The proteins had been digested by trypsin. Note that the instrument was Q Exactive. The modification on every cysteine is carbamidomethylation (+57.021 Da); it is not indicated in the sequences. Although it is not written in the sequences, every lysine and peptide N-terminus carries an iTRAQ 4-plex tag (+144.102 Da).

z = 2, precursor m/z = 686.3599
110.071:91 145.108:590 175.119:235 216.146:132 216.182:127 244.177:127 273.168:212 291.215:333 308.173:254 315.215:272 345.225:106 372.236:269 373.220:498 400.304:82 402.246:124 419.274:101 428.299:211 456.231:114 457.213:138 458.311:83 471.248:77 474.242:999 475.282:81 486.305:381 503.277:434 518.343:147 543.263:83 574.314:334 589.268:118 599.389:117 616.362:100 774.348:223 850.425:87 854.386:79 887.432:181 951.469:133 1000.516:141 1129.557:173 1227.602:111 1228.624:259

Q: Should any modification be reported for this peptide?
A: Modifications to report: none.

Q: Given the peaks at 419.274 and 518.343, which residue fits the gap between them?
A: Gap: 99.069 | Match: valine (V) | Residue mass: 99.068

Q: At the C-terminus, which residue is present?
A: K = lysine.

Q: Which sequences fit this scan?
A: YITGCDVQK
Estimated confidence: very strong
Other candidates: nothing close

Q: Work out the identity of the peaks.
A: 145.108 -> intact tag; 291.215 -> y1; 308.173 -> b1; 402.246 -> y2-NH3; 419.274 -> y2; 518.343 -> y3; 850.425 -> y6; 854.386 -> b6; 951.469 -> y7

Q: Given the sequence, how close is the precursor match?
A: The calculated m/z comes out at 686.3627, for an error of -4.0 ppm.

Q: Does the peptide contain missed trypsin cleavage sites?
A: None.